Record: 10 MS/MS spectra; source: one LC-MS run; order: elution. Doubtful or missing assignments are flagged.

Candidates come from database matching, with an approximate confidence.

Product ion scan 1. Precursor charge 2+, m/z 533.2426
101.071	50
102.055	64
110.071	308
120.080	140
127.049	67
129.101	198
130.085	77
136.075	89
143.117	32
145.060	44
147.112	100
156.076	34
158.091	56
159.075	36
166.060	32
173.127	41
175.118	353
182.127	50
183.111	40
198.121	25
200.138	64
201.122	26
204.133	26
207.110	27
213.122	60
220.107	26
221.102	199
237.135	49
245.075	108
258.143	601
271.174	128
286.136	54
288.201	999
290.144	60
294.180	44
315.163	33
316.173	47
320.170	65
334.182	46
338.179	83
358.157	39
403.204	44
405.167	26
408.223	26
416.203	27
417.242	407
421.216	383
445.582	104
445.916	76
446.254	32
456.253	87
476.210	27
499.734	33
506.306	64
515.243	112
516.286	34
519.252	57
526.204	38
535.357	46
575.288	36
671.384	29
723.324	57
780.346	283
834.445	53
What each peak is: none made
Matches: unidentified

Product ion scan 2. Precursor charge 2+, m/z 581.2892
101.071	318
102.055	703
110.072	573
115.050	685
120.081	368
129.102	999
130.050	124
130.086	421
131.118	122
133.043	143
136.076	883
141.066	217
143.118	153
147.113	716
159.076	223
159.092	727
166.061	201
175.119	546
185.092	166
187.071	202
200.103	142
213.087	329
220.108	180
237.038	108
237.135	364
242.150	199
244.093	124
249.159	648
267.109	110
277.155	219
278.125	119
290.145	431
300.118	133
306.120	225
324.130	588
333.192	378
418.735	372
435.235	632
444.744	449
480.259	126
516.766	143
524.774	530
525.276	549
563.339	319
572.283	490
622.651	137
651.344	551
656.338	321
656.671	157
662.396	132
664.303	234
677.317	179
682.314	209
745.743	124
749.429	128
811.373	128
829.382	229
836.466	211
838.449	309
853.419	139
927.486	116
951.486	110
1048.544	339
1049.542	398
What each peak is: a1 = 102.055; immonium H = 110.072; immonium F = 120.081; y1-H2O = 129.102; y1-NH3 = 130.086; y1 = 147.113; immonium W = 159.092; b2-H2O = 306.120; b2 = 324.130; y2 = 333.192; y3 = 480.259; y8^2+ = 516.766; parent-H2O^2+ = 572.283; b6-H2O = 664.303; b6 = 682.314; b7-H2O = 811.373; b7 = 829.382; y7 = 838.449
Matches:
  EH[Carbamidomethyl]SSLAFWK, probability 75%

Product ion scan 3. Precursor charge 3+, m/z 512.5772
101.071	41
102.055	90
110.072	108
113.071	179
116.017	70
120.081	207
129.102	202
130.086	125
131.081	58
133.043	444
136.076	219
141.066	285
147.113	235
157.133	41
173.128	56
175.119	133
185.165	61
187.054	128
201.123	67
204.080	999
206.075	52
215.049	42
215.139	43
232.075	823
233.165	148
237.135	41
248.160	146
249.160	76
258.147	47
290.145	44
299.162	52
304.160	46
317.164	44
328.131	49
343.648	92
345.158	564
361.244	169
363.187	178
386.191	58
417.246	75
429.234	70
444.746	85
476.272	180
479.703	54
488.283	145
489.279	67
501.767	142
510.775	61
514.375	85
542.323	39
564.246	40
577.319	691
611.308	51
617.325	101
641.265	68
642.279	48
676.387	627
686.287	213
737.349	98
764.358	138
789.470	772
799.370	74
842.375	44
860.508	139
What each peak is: immonium F = 120.081; immonium C(cam) = 133.043; y1 = 175.119; b6-NH3 = 764.358
Matches:
  TMFIC[Carbamidomethyl]KSSWSMR with an M+2 precursor, probability 30%

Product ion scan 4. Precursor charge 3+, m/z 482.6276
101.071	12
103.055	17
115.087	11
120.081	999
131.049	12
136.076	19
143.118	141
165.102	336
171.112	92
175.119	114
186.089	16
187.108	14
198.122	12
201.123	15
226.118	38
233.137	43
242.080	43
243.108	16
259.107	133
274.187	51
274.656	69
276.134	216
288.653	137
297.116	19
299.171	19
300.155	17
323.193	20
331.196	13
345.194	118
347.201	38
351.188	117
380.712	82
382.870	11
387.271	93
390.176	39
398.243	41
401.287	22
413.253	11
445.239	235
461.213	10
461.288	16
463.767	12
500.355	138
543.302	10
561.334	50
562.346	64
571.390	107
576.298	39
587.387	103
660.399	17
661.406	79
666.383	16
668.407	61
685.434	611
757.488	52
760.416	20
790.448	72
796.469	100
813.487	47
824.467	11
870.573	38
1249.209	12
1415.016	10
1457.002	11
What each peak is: immonium Q = 101.071; y1 = 175.119; b4^2+ = 288.653; a2 = 323.193; b5^2+ = 345.194; b2 = 351.188; b6^2+ = 380.712; y3 = 401.287; y4 = 500.355; b4 = 576.298; y5 = 587.387; y7 = 757.488; b6 = 760.416; y8 = 870.573
Matches:
  RH[Carbamidomethyl]PQLAVSVILR, probability 45%
  [Carbamidomethyl]-RHPQLAVSVILR, probability 25%
The peaks do not settle the modification site.

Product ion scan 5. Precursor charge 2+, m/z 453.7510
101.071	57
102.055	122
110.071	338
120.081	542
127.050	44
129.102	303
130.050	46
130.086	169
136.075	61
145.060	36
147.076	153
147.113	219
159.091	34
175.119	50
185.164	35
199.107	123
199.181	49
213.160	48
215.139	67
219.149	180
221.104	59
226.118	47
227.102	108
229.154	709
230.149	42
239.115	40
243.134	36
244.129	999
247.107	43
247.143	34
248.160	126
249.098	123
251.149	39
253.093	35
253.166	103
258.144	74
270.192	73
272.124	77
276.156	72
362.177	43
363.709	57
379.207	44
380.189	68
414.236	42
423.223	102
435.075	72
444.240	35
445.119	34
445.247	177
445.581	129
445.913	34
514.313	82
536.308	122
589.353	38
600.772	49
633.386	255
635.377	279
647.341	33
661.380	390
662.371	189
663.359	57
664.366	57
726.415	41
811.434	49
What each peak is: immonium E = 102.055; immonium F = 120.081; y1-H2O = 129.102; y1-NH3 = 130.086; a1 = 145.060; y1 = 147.113; a2 = 244.129; y2-H2O = 258.144; b2 = 272.124; y2 = 276.156; y3 = 423.223; y4 = 536.308; y5 = 635.377
Matches:
  [Carbamidomethyl]-DVVLFEK, probability 65%
  D[Carbamidomethyl]VVLFEK, probability 5%
The peaks do not settle the modification site.

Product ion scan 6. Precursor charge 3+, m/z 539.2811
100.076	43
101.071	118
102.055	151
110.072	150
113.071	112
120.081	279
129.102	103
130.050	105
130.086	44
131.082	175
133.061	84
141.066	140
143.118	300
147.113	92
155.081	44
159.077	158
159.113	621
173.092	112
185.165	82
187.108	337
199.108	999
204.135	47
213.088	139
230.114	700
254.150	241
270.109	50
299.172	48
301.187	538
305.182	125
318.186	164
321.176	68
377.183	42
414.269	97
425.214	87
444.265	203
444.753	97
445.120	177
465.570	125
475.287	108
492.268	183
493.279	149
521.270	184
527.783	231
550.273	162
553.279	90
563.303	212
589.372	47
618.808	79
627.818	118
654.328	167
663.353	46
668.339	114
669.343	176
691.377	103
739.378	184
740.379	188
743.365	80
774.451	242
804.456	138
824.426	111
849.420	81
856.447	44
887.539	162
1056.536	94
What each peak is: immonium Q = 101.071; immonium E = 102.055; immonium H = 110.072; immonium F = 120.081; y1-H2O = 129.102; y1-NH3 = 130.086; y1 = 147.113; b7^2+ = 425.214; b4 = 550.273; y4 = 553.279; y5 = 654.328; b5 = 663.353; y12-NH3^2+ = 743.365; y7 = 824.426; b7 = 849.420
Matches:
  LNH[Carbamidomethyl]QLEGLTFQMK, probability 40%
  [Carbamidomethyl]-LNHQLEGLTFQMK, probability 30%
The peaks do not settle the modification site.

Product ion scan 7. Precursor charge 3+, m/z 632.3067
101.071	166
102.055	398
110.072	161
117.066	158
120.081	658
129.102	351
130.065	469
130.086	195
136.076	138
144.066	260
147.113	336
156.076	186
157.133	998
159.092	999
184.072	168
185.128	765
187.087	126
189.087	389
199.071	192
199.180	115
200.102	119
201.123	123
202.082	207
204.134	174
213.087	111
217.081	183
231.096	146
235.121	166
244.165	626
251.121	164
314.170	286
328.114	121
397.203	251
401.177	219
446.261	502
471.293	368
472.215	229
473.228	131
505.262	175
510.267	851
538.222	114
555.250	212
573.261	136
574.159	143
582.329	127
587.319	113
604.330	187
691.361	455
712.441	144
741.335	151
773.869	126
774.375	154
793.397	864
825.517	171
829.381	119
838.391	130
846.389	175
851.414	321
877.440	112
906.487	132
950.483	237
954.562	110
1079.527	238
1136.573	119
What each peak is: immonium Q = 101.071; immonium E = 102.055; immonium H = 110.072; a1 = 117.066; y1-H2O = 129.102; y1-NH3 = 130.086; y1 = 147.113; immonium W = 159.092; b2-H2O = 184.072; b2 = 202.082; y6^2+ = 397.203; b4 = 401.177; b5 = 472.215; y4 = 510.267; b6-H2O = 555.250; b6 = 573.261; b7-H2O = 741.335; y6 = 793.397; y7 = 906.487; y9 = 1136.573
Matches:
  [Carbamidomethyl]-SGAQATWTELPWPHEK, probability 75%

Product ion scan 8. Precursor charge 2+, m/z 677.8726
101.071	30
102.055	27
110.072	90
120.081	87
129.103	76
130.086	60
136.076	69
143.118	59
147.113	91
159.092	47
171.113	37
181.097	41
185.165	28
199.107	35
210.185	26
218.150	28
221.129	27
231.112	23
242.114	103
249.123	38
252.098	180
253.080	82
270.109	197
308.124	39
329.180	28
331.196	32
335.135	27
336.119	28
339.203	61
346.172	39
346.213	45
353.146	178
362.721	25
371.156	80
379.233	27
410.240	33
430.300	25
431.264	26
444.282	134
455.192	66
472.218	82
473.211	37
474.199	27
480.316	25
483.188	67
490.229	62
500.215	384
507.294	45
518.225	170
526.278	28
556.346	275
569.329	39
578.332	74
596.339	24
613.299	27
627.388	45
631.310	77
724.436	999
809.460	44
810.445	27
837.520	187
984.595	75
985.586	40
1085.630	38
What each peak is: immonium Q = 101.071; immonium F = 120.081; y1-H2O = 129.103; y1-NH3 = 130.086; y1 = 147.113; int(PT-CO) = 171.113; int(PT-H2O) = 181.097; int(PT) = 199.107; y2 = 218.150; int(TF-CO) = 221.129; int(TF-H2O) = 231.112; a2 = 242.114; int(TF) = 249.123; b2-H2O = 252.098; b2 = 270.109; y3-NH3 = 329.180; int(PIQ) = 339.203; y3 = 346.213; b3-H2O = 353.146; y7^2+ = 362.721; b3 = 371.156; int(IPAP) = 379.233; int(APIQ) = 410.240; a4 = 490.229; b4-H2O = 500.215; int(PAPIQ) = 507.294; b4 = 518.225; y5 = 556.346; int(PAPIQA) = 578.332; b5-H2O = 613.299; y6 = 627.388; b5 = 631.310; y7 = 724.436; y8 = 837.520; y9 = 984.595; y10 = 1085.630
Matches:
  [Carbamidomethyl]-DPTFIPAPIQAK, probability 65%
  D[Carbamidomethyl]PTFIPAPIQAK, probability 5%
The peaks do not settle the modification site.

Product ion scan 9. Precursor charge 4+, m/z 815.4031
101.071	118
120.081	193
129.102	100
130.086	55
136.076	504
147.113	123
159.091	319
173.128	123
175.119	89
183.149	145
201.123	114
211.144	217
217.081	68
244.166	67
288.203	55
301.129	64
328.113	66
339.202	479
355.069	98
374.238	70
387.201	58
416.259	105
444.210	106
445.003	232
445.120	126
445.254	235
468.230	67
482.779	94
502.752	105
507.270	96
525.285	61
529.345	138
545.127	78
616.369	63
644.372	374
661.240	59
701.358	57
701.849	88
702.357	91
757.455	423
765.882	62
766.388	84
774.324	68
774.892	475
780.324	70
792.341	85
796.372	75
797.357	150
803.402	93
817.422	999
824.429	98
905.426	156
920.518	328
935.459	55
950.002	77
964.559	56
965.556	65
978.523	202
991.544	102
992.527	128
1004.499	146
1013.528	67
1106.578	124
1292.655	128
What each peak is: none made
Matches: no peptide assigned

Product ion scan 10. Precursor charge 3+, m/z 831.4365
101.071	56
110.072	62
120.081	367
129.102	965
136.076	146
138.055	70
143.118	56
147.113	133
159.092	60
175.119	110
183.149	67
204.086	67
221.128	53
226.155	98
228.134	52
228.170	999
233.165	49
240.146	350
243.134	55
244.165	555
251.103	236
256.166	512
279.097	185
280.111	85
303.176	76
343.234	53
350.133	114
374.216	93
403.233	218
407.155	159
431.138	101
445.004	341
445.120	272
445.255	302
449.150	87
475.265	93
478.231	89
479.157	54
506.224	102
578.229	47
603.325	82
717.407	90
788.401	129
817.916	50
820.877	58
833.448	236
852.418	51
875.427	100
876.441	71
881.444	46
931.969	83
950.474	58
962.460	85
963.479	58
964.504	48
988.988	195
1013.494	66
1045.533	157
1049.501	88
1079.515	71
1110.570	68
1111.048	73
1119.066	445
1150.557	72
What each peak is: immonium Q = 101.071; immonium F = 120.081; a1 = 129.102; y1 = 175.119; int(LN) = 228.134; a2 = 228.170; b2 = 256.166; b3 = 403.233; y7 = 717.407; y15^2+ = 881.444; y16^2+ = 931.969; y17^2+ = 988.988; y18^2+ = 1045.533; y19^2+ = 1119.066
Matches:
  [Carbamidomethyl]-VVFLNTQLC[Carbamidomethyl]QFRPDAFGGLPR, probability 30%

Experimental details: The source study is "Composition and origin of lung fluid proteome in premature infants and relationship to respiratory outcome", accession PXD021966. This sample is of Homo sapiens origin. Experimental condition: material: blood plasma; clinical group: intubated premature infant with lung injury. Protease: trypsin. Acquired on Q Exactive with HCD.